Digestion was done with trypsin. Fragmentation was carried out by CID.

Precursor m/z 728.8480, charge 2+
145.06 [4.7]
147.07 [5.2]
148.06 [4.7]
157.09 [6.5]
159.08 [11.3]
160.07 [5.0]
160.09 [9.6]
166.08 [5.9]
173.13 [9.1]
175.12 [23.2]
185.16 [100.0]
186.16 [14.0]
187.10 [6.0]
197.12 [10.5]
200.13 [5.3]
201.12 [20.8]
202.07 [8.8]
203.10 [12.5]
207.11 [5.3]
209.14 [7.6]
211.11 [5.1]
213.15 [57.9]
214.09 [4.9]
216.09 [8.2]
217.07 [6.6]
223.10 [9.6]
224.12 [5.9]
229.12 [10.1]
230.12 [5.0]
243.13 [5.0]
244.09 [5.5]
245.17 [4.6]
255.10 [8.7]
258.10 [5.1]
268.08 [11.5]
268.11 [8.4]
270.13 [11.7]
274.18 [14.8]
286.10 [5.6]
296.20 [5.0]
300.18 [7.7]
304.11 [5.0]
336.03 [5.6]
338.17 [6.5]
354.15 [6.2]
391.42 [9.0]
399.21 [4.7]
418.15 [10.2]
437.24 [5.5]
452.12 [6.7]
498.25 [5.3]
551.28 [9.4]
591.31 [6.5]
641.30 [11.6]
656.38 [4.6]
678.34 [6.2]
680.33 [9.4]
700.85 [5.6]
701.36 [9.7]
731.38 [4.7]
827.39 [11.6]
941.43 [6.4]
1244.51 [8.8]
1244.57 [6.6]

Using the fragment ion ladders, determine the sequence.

Charge 2+ and m/z 728.8480 put the neutral mass of the precursor at 1455.681 Da.

y series | from C-terminus | start H2O + H+ (19.018):
y1 175.12: +156.10 = R
y2 274.18: +99.06 = V
y3 437.24: +163.06 = Y
y4 551.28: +114.04 = N
y5 680.33: +129.05 = E
y6 827.39: +147.06 = F
y7 941.43: +114.04 = N
Delta mass, final y ion to intact peptide (MH+): 515.26 = unidentified residues

The b ions, taken from the N-terminus, build up from a proton (1.007):
b2 213.15: +212.14 = a gap, perhaps L/I + V
b3 300.18: +87.03 = S

Joining the ladders at b 300.18 and y 941.43: 216.09 = a gap, perhaps C + L/I, or D + T, or E + S

That gives (212.14 Da)S(216.09 Da)NFENYVR; these steps do not settle the rest.

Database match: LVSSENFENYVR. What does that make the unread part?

212.14 Da is LV, whose residues add up to 212.152.
216.09 Da is SE, whose residues add up to 216.075.
Total: 1455.699 Da calculated, 1455.681 Da from the precursor.

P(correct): 99%
Ions assigned:
175.12 y1
185.16 a2
186.16 a2 13C
213.15 b2
274.18 y2
286.10 int. SSE-H2O
300.18 b3
304.11 int. SSE
418.15 int. SSEN
437.24 y3
498.25 b5-H2O
551.28 y4
680.33 y5
827.39 y6
941.43 y7
1244.57 y10